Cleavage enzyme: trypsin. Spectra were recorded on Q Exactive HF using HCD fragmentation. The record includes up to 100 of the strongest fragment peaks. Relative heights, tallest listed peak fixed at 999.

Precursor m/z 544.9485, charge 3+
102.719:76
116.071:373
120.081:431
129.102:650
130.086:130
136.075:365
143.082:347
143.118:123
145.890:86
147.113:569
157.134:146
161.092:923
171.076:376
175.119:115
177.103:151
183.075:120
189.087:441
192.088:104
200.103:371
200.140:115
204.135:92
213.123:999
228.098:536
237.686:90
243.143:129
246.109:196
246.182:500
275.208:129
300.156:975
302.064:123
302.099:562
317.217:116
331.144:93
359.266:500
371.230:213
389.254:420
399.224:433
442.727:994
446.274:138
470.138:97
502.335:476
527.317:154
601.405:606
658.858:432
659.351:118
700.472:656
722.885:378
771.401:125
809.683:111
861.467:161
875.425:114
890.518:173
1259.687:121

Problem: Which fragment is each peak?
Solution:
m/z 147.113: y1
m/z 275.208: y2
m/z 389.254: y3
m/z 502.335: y4
m/z 601.405: y5
m/z 700.472: y6
m/z 1259.687: y12
m/z 658.858: y13++
m/z 722.885: y15++
m/z 189.087: b2
m/z 246.109: b3
m/z 129.102: y1-H2O
m/z 130.086: y1-NH3
m/z 171.076: b2-H2O
m/z 228.098: b3-H2O
m/z 161.092: a2
m/z 331.144: internal C(cam)GI

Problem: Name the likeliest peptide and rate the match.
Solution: TSGAGGGDC(cam)GIVVINKK
Match probability: 99%

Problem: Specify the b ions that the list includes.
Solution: b2 and b3.

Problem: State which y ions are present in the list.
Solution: y1, y2, y3, y4, y5, y6, y12, y13 and y15.

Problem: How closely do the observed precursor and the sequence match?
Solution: The calculated m/z comes out at 544.9506, for an error of -3.9 ppm.

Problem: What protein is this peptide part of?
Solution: phosphomevalonate kinase (BSQ49_04780, A0A3Q8CSN2, Liquorilactobacillus hordei), residues 314 to 330.